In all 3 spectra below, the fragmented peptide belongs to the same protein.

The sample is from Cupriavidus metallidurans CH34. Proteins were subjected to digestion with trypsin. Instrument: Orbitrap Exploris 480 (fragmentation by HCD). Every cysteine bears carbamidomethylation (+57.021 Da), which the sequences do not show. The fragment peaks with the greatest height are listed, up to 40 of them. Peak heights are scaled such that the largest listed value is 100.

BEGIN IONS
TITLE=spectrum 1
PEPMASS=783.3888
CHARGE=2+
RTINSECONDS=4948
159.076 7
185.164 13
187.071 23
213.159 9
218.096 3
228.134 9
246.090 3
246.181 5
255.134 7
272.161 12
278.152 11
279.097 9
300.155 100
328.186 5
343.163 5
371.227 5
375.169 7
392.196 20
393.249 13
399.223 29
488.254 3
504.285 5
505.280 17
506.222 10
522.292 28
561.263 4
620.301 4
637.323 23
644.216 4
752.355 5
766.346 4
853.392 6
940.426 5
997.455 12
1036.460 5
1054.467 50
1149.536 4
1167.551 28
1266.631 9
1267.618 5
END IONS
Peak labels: 246.18 -> y2 +VK, 393.25 -> y3 +F, 522.29 -> y4 +E, 637.32 -> y5 +N(deam), 853.39 -> y7 +TD, 940.43 -> y8 +S, 997.46 -> y9 +G, 1054.47 -> y10 +G, 1167.55 -> y11 +L, 1266.63 -> y12 +V, 187.07 -> b2 +DA, 300.16 -> b3 +I, 399.22 -> b4 +V, 504.29 -> y4-H2O, 1036.46 -> y10-H2O, 1149.54 -> y11-H2O, 159.08 -> a2, 272.16 -> a3, 371.23 -> a4, 185.16 -> int(IV-CO), 213.16 -> int(IV), 228.13 -> int(LGG)
Peptide call: DAIVLGGSTDN(deam)EFVK
Match confidence: 0.99
Next best: none found

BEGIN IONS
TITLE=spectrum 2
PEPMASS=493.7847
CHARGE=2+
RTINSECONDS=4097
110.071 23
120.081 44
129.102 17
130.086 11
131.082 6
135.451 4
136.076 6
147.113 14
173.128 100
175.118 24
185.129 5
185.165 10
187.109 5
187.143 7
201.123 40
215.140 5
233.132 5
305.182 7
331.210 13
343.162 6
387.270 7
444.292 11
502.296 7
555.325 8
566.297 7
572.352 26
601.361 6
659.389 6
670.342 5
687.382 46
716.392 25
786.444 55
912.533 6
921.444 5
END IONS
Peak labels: 175.12 -> y1 +R, 331.21 -> y3 +GV, 444.29 -> y4 +L, 572.35 -> y5 +Q, 687.38 -> y6 +D, 786.44 -> y7 +V, 201.12 -> b2 +SL, 555.33 -> y5-NH3, 670.34 -> y6-NH3, 173.13 -> a2, 343.16 -> int(VDQ)
Peptide call: SLVDQLGVR
Match confidence: 0.99
Next best: none found

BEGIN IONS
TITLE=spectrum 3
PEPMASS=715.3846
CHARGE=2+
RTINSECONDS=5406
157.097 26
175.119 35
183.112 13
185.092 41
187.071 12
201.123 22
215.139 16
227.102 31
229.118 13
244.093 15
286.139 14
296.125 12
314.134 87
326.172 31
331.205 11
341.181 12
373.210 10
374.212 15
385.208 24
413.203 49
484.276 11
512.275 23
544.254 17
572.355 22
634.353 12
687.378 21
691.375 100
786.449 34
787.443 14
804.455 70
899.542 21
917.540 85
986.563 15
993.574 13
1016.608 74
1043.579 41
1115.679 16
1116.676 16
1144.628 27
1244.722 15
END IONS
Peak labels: 175.12 -> y1 +R, 331.21 -> y3 +GV, 572.36 -> y5 +QL, 687.38 -> y6 +D, 786.45 -> y7 +V, 899.54 -> y8 +L, 986.56 -> y9 +S, 1043.58 -> y10 +G, 1144.63 -> y11 +T, 187.07 -> b2 +AD, 286.14 -> b3 +V, 385.21 -> y7-NH3++
Peptide call: ADVTGSLVDQLGVR
Match confidence: 0.99
Next best: none found

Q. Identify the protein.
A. Alkyl hydroperoxide reductase C (ahpC, Q1LLZ7).

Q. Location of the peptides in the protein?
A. DAIVLGGSTDNEFVK (75-89), ADVTGSLVDQLGVR (108-121), SLVDQLGVR (113-121).

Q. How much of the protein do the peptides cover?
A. 29 of 182 residues; coverage 16%.